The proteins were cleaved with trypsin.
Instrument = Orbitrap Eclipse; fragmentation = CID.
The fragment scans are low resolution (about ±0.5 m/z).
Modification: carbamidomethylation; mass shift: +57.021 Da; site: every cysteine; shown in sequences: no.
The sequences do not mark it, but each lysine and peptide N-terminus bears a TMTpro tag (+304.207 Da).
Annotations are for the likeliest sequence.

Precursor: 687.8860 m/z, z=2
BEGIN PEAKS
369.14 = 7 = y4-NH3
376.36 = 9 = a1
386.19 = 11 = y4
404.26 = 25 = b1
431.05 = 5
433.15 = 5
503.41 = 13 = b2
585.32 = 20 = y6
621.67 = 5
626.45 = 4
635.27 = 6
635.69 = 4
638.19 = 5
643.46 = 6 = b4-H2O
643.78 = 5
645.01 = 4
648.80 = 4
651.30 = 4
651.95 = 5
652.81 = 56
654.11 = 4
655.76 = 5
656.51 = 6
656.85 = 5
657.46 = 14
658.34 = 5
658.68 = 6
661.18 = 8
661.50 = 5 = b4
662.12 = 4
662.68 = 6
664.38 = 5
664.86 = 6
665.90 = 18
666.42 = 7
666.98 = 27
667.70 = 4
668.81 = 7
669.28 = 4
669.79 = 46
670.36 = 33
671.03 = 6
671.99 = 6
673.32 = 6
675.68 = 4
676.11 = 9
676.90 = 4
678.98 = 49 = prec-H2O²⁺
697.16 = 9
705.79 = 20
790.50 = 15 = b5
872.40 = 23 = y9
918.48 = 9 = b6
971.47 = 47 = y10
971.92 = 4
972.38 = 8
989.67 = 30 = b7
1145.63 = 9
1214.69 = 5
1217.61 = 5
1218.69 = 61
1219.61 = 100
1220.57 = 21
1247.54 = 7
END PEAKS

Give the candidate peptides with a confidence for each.
1. VVGTEQAPGGR	0.99